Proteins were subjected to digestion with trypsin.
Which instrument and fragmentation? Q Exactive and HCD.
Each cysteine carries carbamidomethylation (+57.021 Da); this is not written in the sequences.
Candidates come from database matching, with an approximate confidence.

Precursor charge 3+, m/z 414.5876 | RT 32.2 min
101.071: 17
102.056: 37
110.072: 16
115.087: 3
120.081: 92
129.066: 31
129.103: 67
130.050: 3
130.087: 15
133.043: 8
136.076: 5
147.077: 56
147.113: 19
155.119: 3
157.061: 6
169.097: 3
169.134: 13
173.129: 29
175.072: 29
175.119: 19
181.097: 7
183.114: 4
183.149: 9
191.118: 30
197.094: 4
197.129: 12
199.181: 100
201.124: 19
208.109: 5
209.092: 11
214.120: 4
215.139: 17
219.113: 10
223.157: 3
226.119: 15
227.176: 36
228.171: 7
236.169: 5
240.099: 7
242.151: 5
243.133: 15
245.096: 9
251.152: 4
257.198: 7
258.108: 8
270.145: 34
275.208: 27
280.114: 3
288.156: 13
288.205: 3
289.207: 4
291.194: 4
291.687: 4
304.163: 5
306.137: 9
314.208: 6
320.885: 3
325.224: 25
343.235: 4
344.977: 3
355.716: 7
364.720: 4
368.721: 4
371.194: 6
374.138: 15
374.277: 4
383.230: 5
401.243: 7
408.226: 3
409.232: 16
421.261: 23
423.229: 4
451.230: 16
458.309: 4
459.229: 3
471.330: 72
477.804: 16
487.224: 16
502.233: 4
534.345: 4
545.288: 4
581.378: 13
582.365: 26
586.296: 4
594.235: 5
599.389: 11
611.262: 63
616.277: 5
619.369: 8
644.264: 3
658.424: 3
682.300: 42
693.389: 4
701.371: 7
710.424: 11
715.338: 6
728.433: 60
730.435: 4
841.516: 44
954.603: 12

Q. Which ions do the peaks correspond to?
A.
- y4, 471.330
- y1-H2O, 129.103
- y6, 728.433
- a2, 147.077
- y7, 841.516
- immonium E, 102.056
- b3-H2O, 270.145
- b2, 175.072
- y2, 275.208
- y5-NH3, 582.365
- int. PVK, 325.224
- y7++, 421.261
- y1, 147.113
- immonium Q, 101.071
- y8++, 477.804
- y1-NH3, 130.087
- b3, 288.156
- y8, 954.603
- y5, 599.389
- y6-H2O, 710.424
- y6-H2O++, 355.716
- y2-H2O, 257.198
- b4, 401.243
- b2-H2O, 157.061
- int. IEQ, 371.194
- int. SLL, 314.208
- y4++, 236.169
- b4-H2O, 383.230
- y3, 374.277
- y5-NH3++, 291.687
- y6++, 364.720
- y9++, 534.345

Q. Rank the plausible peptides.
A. SSLLIEQPVKK, very strong, 99%

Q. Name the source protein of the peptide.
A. Polyhomeotic-like protein 3 (PHC3, Q8NDX5), residues 723 to 733.